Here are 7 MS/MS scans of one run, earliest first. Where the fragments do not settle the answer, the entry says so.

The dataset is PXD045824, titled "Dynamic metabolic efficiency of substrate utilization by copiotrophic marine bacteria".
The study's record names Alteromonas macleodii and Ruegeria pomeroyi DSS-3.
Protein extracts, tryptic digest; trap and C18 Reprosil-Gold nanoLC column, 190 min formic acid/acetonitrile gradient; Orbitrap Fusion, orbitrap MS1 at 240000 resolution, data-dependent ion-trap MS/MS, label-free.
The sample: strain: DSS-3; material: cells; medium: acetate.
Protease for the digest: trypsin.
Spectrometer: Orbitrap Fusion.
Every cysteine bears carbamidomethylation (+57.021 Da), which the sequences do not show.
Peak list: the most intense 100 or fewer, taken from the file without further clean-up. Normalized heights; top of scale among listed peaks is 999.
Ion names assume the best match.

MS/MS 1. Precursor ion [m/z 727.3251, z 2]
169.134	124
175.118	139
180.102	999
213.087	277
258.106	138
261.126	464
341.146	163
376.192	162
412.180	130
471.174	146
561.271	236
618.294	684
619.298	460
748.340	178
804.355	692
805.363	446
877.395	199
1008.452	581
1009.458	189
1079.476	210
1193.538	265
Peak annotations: y9 at 1008.452; y10 +A at 1079.476; y11 +N at 1193.538; b2 +LM[Oxidation] at 261.126; y9 M+1 at 1009.458
Leading candidate: LM[Oxidation]NASNSETDVEK - 90%

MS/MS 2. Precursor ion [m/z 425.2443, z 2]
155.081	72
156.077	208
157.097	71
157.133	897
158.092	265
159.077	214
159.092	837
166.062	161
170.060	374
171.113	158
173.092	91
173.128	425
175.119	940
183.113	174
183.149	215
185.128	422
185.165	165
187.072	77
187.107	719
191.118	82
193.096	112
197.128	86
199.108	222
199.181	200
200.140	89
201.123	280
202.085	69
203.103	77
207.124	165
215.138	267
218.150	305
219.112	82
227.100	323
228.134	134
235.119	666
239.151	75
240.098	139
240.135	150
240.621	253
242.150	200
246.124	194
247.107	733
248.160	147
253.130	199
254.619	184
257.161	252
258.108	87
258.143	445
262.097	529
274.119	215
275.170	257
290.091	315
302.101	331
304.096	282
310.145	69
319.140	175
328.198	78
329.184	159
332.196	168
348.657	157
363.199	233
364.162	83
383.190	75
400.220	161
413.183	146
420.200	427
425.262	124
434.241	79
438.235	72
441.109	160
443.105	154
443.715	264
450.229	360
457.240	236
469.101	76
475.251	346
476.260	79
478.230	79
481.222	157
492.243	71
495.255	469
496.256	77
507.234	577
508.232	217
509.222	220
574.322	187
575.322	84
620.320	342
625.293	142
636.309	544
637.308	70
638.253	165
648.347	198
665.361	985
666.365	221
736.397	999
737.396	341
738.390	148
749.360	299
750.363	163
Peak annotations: y2 +QK at 275.170; y3 +Y at 438.235; y4 +G at 495.255; y6 +GL at 665.361; y7 +A at 736.397; b2 +IA at 185.128; b3 +G at 242.150; y2-18 at 257.161; y2-17 at 258.143; y4-17 at 478.230; a2 at 157.133; GLG internal at 228.134; y4 M+1 at 496.256; y6 M+1 at 666.365; y7 M+1 at 737.396
Leading candidate: IAGLGYQK - 99%

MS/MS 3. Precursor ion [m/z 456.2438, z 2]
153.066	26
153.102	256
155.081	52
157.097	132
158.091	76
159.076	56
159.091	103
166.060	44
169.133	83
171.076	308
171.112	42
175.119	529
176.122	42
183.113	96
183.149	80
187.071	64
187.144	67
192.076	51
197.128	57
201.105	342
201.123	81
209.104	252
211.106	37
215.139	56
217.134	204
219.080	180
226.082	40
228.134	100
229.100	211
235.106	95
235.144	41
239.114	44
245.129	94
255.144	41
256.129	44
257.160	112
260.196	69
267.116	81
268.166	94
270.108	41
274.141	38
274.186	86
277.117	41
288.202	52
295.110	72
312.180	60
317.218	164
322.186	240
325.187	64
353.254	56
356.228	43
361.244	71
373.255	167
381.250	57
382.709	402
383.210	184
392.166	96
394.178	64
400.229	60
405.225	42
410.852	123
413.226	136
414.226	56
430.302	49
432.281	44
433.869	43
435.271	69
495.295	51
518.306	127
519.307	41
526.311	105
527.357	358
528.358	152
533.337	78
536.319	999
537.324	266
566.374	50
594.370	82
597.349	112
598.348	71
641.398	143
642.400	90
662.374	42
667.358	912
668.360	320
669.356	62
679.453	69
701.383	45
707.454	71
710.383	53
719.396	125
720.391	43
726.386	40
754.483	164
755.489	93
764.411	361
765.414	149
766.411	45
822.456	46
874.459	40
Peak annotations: y1 +R at 175.119; y2 +V at 274.186; y3 +V at 373.255; y4 +Y at 536.319; y5 +M at 667.358; y6 +P at 764.411; y6^2 at 382.709; b2 +FP at 245.129; y1-17 at 158.091; y2-17 at 257.160; y3-17 at 356.228; y4-18 at 518.306; a2 at 217.134; PMY internal at 392.166; MYV internal at 394.178; y1 M+1 at 176.122; y6^2 M+1 at 383.210; y4-18 M+1 at 519.307; y4 M+1 at 537.324; y5 M+1 at 668.360; y6 M+1 at 765.414; y6 M+2 at 766.411
Leading candidate: FPMYVVR - 99%
Likely co-fragmented peptide: AHLLTIGETATIK/3 at m/z 456.60, with b2 at 209.104; y2 at 260.196; b3 at 322.186; y3 at 361.244; y4 at 432.281; b4 at 435.271; y6 at 662.374; y7 at 719.396

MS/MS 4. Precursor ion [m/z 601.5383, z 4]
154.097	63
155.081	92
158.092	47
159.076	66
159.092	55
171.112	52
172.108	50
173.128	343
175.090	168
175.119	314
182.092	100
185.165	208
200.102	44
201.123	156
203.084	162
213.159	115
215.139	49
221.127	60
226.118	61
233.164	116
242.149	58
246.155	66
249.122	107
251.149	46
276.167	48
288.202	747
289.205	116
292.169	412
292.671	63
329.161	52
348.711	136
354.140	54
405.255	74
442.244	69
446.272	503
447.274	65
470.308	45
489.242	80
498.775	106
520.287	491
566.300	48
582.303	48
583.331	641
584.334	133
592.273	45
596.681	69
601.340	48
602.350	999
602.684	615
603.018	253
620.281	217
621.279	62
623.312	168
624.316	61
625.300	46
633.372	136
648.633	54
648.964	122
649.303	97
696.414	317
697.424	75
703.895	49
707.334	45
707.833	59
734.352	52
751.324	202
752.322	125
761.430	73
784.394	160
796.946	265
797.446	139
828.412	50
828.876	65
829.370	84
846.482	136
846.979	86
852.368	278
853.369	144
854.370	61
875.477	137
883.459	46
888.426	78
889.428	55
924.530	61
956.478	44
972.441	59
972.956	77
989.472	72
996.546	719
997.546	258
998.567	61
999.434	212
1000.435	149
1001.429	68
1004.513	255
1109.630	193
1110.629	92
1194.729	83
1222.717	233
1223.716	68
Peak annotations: y1 +R at 175.119; y2 +L at 288.202; y4 +YD at 566.300; y5 +G at 623.312; y7 +HQ at 888.426; y8 +T at 989.472; y11^2 +NFY at 707.334; y13^2 +DK at 828.876; y16^2 +SAE at 972.441; y16^3 at 648.633; b2 +QA at 200.102; b12^2 at 707.833; y1-17 at 158.092; y6-17 at 734.352; b2-18 at 182.092; b3-18 at 329.161; b4-18 at 442.244; a2 at 172.108; y2 M+1 at 289.205; y5 M+1 at 624.316; y16^3 M+1 at 648.964; y16^3 M+2 at 649.303; y7 M+1 at 889.428
Leading candidate: QAFISAEDKNFYTHQGYDLR - 50% or QAFISAEDKNFYTHQGYDIR - 50%
Mass alone cannot separate the I and L versions.
Likely co-fragmented peptide: IVTRPLSNDILHGITR/3 at m/z 602.35, with b2 at 213.159; y2 at 276.167; y4 at 446.272; b4 at 470.308; y5 at 583.331; y6 at 696.414; y8 at 924.530; b9 at 996.546; b10 at 1109.630; b11 at 1222.717

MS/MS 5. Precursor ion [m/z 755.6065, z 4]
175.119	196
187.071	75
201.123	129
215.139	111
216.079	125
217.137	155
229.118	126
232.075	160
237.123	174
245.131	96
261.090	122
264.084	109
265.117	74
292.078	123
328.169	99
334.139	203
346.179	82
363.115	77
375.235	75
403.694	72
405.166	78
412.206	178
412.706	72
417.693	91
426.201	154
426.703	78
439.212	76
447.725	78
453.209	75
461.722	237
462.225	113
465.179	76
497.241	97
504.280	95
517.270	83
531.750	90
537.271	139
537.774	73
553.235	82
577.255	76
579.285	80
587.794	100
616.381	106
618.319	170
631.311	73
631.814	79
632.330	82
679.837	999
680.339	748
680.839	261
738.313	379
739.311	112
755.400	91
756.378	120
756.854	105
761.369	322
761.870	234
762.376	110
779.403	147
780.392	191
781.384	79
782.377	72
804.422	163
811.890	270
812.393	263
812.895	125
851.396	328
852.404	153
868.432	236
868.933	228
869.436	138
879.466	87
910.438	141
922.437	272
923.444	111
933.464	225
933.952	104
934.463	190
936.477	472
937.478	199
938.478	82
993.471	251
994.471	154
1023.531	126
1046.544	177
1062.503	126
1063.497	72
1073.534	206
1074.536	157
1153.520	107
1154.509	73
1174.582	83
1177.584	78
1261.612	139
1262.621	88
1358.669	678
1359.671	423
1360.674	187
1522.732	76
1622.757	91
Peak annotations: y1 +R at 175.119; y3 +TV at 375.235; y4 +E at 504.280; y6 +FE at 780.392; y7 +V at 879.466; y8 +G at 936.477; y9 +H at 1073.534; y9^2 at 537.271; y10 +T at 1174.582; y10^2 at 587.794; y11 +S at 1261.612; y11^2 at 631.311; y12 +P at 1358.669; y12^2 at 679.837; y13^2 +Y at 761.369; y14^2 +T at 811.890; y15^2 +I at 868.432; y15^3 at 579.285; y16^2 +M at 933.952; b5 at 553.235; b7 +AN at 738.313; b8 +L at 851.396; b8^2 at 426.201; b9 +A at 922.437; b9^2 at 461.722; b10 +A at 993.471; b10^2 at 497.241; b11^2 +C at 577.255; b8-17^2 at 417.693; b9-17^2 at 453.209; TV internal at 201.123; IT internal at 215.139; MI-28 internal at 217.137; AC internal at 232.075; TY-28 internal at 237.123; MI internal at 245.131; CM-28 internal at 264.084; TY internal at 265.117; CM internal at 292.078; MIT-18 internal at 328.169; MIT internal at 346.179; ACM internal at 363.115; b8^2 M+1 at 426.703; b9^2 M+1 at 462.225; y9^2 M+1 at 537.774; y11^2 M+1 at 631.814; y12^2 M+1 at 680.339; y12^2 M+2 at 680.839; b7 M+1 at 739.311; y13^2 M+1 at 761.870; y13^2 M+2 at 762.376; y14^2 M+1 at 812.393; y14^2 M+2 at 812.895; b8 M+1 at 852.404; y15^2 M+1 at 868.933; y15^2 M+2 at 869.436; b9 M+1 at 923.444; y8 M+1 at 937.478; y8 M+2 at 938.478; b10 M+1 at 994.471; y9 M+1 at 1074.536; y11 M+1 at 1262.621; y12 M+1 at 1359.671; y12 M+2 at 1360.674
Leading candidate: AEQHSANLAACMITYPSTHGVFEETVR - 99%

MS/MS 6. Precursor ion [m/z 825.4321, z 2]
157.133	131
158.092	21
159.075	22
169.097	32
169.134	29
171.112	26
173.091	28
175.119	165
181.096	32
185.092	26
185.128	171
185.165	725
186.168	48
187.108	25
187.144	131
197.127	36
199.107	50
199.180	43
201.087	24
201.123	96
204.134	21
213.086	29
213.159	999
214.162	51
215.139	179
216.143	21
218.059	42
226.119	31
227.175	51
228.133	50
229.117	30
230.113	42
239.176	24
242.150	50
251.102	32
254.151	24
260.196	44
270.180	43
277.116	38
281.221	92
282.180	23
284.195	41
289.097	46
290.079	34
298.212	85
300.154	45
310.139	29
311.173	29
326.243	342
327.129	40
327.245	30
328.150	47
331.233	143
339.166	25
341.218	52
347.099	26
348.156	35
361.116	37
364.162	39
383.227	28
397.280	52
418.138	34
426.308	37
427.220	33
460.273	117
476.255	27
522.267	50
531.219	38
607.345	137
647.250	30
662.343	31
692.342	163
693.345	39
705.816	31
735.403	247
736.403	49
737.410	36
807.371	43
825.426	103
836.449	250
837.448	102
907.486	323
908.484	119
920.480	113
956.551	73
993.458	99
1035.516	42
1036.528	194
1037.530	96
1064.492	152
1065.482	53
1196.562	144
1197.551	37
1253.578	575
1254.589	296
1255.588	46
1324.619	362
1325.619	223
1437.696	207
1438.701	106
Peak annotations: y2 +LK at 260.196; y3 +A at 331.233; y4 +E at 460.273; y5 +F at 607.345; y7 +GA at 735.403; y8 +T at 836.449; y9 +A at 907.486; y10 +E at 1036.528; y11 +C at 1196.562; y12 +G at 1253.578; y13 +A at 1324.619; y14 +L at 1437.696; b2 +VI at 213.159; b3 +L at 326.243; b4 +A at 397.280; a2 at 185.165; precursor^2 at 825.426; LA-28 internal at 157.133; TG internal at 159.075; AT internal at 173.091; LA internal at 185.128; IL-28 internal at 199.180; EA internal at 201.087; GC internal at 218.059; IL internal at 227.175; ATG internal at 230.113; LAG internal at 242.150; FE internal at 277.116; AGC internal at 289.097; CE internal at 290.079; ILA internal at 298.212; GCE internal at 347.099; AFE internal at 348.156; CEA internal at 361.116; AGCE internal at 418.138; a2 M+1 at 186.168; b2 M+1 at 214.162; b3 M+1 at 327.245; y7 M+1 at 736.403; y7 M+2 at 737.410; y8 M+1 at 837.448; y9 M+1 at 908.484; y10 M+1 at 1037.530; y12 M+1 at 1254.589; y12 M+2 at 1255.588; y13 M+1 at 1325.619; y14 M+1 at 1438.701
Leading candidate: VILAGCEATGAFEALK - 99%

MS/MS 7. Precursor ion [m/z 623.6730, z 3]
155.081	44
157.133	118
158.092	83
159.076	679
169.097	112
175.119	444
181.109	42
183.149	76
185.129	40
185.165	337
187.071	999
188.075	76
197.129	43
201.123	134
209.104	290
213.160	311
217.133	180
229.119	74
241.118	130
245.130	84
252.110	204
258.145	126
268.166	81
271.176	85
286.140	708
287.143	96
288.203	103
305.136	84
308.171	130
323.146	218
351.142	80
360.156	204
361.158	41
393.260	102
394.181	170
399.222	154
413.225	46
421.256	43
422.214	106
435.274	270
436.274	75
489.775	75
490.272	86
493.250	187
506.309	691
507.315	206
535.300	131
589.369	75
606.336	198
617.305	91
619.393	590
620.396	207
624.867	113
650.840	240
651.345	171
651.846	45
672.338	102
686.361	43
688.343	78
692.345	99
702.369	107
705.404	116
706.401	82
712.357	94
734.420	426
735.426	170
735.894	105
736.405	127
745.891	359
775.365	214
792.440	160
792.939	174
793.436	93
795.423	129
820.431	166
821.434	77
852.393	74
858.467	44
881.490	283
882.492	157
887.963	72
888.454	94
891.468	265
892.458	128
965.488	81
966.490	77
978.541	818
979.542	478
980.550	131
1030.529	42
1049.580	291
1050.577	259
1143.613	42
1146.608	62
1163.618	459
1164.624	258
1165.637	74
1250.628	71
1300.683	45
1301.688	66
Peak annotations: y1 +R at 175.119; y2 +L at 288.203; y3 +F at 435.274; y4 +A at 506.309; y5 +I at 619.393; y6 +D at 734.420; y7 +F at 881.490; y8 +P at 978.541; y8^2 at 489.775; y9 +A at 1049.580; y10 +N at 1163.618; y11 +H at 1300.683; y11^2 at 650.840; y12^2 +A at 686.361; y13^2 +V at 735.894; y14^2 +I at 792.440; b2 +DA at 187.071; b3 +V at 286.140; b4 +I at 399.222; b8 at 820.431; b9 +A at 891.468; b12 +PFD at 1250.628; y1-17 at 158.092; y2-17 at 271.176; b12-17^2 at 617.305; a2 at 159.076; a3 at 258.145; IA-28 internal at 157.133; AP internal at 169.097; AH-28 internal at 181.109; IA internal at 185.129; VI-28 internal at 185.165; DI-28 internal at 201.123; AH internal at 209.104; VI internal at 213.160; PF-28 internal at 217.133; DI internal at 229.119; PF internal at 245.130; HN internal at 252.110; VAH internal at 308.171; AHN internal at 323.146; PFD internal at 360.156; AHNA internal at 394.181; IVAH internal at 421.256; VAHN internal at 422.214; b2 M+1 at 188.075; b3 M+1 at 287.143; PFD internal M+1 at 361.158; y3 M+1 at 436.274; y8^2 M+1 at 490.272; y4 M+1 at 507.315; y5 M+1 at 620.396; y11^2 M+1 at 651.345; y11^2 M+2 at 651.846; y6 M+1 at 735.426; y14^2 M+1 at 792.939; y14^2 M+2 at 793.436; b8 M+1 at 821.434; y7 M+1 at 882.492; y8 M+1 at 979.542; y8 M+2 at 980.550; y9 M+1 at 1050.577; y10 M+1 at 1164.624; y10 M+2 at 1165.637; y11 M+1 at 1301.688
Leading candidate: DAVIVAHNAPFDIAFLR - 99%